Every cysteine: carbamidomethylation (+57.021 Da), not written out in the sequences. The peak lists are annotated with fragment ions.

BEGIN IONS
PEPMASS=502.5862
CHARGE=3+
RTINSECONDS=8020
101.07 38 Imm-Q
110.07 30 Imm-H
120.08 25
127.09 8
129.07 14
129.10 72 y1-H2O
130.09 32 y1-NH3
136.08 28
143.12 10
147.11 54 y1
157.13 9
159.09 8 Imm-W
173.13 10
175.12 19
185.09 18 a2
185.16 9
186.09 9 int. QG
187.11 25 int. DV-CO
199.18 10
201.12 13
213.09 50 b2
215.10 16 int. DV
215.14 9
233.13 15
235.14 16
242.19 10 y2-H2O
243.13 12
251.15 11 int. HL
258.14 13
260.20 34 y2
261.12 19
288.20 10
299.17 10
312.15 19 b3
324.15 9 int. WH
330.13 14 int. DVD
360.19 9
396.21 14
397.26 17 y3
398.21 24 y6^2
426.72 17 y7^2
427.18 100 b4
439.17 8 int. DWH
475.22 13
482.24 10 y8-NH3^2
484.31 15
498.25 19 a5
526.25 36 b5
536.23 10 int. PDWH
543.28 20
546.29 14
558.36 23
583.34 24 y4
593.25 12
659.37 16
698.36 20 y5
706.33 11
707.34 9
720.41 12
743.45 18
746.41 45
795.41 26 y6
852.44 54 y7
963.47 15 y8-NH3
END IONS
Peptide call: PDVDVQGPDWHLK
Reliability: 99%
Elemental formula: C68H100N18O21 | Monoisotopic mass: 1504.7310 Da | Precursor mass error: +3.8 ppm | Bond coverage: 11 of 12 | From protein: Neuroblast differentiation-associated protein AHNAK (AHNAK, Q09666) | Precursor neutral mass: 1504.737 Da | Residues whose order the peaks leave open: P1-D2

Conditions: Species: Homo sapiens. Sample details: material: cell line; strain: IOSE7675. Precursors were fragmented using HCD.